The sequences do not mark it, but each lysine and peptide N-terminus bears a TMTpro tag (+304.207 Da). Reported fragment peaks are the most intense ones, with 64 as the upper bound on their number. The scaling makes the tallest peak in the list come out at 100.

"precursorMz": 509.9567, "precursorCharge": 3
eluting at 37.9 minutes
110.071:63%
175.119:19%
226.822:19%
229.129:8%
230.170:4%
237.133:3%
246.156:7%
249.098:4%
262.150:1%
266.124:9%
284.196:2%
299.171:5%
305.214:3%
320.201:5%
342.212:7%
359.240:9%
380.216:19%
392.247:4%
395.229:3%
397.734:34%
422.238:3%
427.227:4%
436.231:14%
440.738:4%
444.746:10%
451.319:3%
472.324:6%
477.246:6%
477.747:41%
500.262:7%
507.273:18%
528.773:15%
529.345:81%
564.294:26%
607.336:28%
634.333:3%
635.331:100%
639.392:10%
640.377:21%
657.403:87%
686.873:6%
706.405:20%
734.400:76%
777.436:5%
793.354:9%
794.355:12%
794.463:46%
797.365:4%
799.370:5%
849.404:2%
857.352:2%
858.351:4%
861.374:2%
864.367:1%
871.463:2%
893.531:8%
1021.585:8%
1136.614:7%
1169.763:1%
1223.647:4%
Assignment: SDGAVHQGIIAR - confident
Modified residues: only the fixed ones; Mass error: -0.5 ppm
Peak labels: 110.071 imm H, 175.119 y(1), 229.129 y(2)-NH3, 237.133 int(VH), 246.156 y(2), 266.124 int(HQ), 284.196 int(GII), 299.171 int(QGI), 305.214 tag ion, 342.212 y(3)-NH3, 359.240 y(3), 392.247 b(1), 397.734 y(7) 2+, 427.227 b(6)-H2O 2+, 436.231 b(6) 2+, 472.324 y(4), 500.262 b(7) 2+, 507.273 b(2), 528.773 b(8) 2+, 529.345 y(5), 564.294 b(3), 607.336 a(4), 635.331 b(4), 640.377 y(6)-NH3, 657.403 y(6), 706.405 a(5), 734.400 b(5), 777.436 y(7)-NH3, 794.463 y(7), 871.463 b(6), 893.531 y(8), 1021.585 y(10), 1136.614 y(11)

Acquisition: The protease used was trypsin. Instrument used: Orbitrap Fusion Lumos.